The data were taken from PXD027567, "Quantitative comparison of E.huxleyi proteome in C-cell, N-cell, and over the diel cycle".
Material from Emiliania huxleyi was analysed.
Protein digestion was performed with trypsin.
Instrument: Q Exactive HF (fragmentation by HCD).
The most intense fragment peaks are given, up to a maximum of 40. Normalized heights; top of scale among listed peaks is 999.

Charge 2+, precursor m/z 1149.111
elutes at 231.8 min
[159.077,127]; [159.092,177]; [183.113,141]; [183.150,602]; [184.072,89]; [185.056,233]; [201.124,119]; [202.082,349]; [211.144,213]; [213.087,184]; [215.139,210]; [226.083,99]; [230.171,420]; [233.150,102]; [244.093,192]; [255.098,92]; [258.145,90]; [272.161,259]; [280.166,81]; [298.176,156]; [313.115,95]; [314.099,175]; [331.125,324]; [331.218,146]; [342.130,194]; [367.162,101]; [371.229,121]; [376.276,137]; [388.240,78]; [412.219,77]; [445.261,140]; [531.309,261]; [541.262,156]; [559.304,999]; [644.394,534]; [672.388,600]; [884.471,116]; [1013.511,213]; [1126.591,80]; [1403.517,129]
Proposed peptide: (tmt)-TGGNIPDELIEPISNEVGTL
Confidence: high, 90%
Mods: a TMT 6/10/11-plex tag on the N-terminus; Theoretical neutral mass: 2296.2001 Da; Backbone bonds with an ion: 9 of 19; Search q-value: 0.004; Precursor neutral mass: 2296.207 Da; Cleavage: one end was not made by the enzyme
Fragment ions: 215.139 = y2-H2O, 230.171 = cleaved tag, 233.150 = y2, 258.145 = int(VGT), 272.161 = y3-H2O, 280.166 = int(PIS-H2O), 298.176 = int(PIS), 313.115 = int(SNE-H2O), 331.125 = int(SNE), 331.218 = b1, 342.130 = int(PDE), 371.229 = y4-H2O, 388.240 = b2, 412.219 = int(PISN), 445.261 = b3, 531.309 = a4, 541.262 = int(PISNE), 559.304 = b4, 644.394 = a5, 672.388 = b5, 884.471 = b7, 1013.511 = b8, 1126.591 = b9